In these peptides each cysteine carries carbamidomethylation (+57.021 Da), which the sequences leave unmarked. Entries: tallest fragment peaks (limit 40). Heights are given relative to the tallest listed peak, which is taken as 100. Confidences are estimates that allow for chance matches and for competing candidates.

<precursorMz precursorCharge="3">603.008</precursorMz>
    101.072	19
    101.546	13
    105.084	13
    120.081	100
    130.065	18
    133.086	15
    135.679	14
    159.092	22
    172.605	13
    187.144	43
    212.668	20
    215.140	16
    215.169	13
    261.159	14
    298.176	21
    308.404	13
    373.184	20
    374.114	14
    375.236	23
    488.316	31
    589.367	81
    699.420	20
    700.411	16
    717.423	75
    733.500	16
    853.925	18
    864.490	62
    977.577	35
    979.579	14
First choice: LTTLSWQLFQTLSLR
Probability: 99%
Elemental formula: C84H135N21O23; Calculated mass: 1806.0040 Da; Explained intensity: 73%; Bonds covered: 7 of 14; Measured neutral mass: 1806.002 Da; Order taken from the database: L1-T2, T3-Q7, S13-R15
Interpreted peaks:
375.24 y3
488.32 y4
589.37 y5
717.42 y6
864.49 y7
977.58 y8
215.14 b2
699.42 y6-H2O
700.41 y6-NH3
298.18 b3-H2O
187.14 a2
261.16 internal LF
101.07 imm. Q
120.08 imm. F
159.09 imm. W

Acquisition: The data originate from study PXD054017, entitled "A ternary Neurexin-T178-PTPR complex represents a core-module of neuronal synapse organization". Organisms in this study: Mus musculus and Rattus norvegicus. The protease used was trypsin.